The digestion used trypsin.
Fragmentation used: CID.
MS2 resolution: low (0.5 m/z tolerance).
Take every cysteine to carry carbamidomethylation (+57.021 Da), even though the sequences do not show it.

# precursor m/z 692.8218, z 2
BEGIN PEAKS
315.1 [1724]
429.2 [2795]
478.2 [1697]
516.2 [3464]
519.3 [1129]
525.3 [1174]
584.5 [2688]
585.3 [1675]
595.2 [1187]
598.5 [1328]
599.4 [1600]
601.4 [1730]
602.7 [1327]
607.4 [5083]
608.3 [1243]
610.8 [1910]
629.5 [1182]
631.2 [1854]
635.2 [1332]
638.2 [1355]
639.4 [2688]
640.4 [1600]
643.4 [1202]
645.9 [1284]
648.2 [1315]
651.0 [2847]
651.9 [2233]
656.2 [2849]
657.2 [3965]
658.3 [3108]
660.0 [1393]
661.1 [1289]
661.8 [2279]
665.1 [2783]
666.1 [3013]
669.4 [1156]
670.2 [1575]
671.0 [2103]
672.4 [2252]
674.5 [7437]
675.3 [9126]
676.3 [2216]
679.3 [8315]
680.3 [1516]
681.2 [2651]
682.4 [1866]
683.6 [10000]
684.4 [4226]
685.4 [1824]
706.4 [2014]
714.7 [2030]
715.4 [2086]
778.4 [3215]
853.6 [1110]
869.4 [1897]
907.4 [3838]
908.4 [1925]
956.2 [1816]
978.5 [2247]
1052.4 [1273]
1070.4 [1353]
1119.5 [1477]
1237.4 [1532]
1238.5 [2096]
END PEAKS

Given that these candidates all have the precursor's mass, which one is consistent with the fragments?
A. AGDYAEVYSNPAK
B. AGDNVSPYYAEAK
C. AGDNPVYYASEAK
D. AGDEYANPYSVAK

Which one? A, AGDYAEVYSNPAK.

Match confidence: 99%
Explained peaks: [(315.1, "y3"), (429.2, "y4"), (478.2, "b5"), (516.2, "y5"), (657.2, "y12++"), (679.3, "y6"), (680.3, "y6 13C"), (683.6, "p-H2O++"), (706.4, "b7"), (778.4, "y7"), (869.4, "b8"), (907.4, "y8"), (908.4, "y8 13C"), (978.5, "y9"), (1052.4, "b10-H2O"), (1070.4, "b10"), (1238.5, "b12")]